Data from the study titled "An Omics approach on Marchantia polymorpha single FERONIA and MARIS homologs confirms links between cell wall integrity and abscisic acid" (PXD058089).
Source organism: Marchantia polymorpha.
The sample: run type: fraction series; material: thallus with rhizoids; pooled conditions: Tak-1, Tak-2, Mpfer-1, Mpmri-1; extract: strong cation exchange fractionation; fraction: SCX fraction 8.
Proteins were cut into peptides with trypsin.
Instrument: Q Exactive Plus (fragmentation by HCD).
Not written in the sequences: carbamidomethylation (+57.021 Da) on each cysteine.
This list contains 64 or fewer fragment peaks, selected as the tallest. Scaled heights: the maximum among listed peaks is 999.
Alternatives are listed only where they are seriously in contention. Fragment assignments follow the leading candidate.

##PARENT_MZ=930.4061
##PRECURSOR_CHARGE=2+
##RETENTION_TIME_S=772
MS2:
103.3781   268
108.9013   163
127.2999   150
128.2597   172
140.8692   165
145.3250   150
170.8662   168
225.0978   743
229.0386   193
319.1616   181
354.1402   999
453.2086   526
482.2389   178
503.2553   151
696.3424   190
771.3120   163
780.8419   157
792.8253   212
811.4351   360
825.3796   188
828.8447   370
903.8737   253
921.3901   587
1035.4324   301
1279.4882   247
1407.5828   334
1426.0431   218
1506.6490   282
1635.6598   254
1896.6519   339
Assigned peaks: b3 = 354.1402, b2 = 225.0978, prec-H2O^2 = 921.3901, b4 = 453.2086, b14^2 = 828.8447, y12 = 1407.5828, y9 = 1035.4324, y13 = 1506.6490, y11 = 1279.4882, b6 = 696.3424, b7 = 825.3796, y3 = 319.1616
Peptide: SHEVKDEGYEETHDGK - 0.99
Modified residues: none
Cleavages seen: 8 of 15
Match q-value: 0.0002
Protein's organism: Marchantia polymorpha
Order taken from the database: S1-H2, G8-H13, G15-K16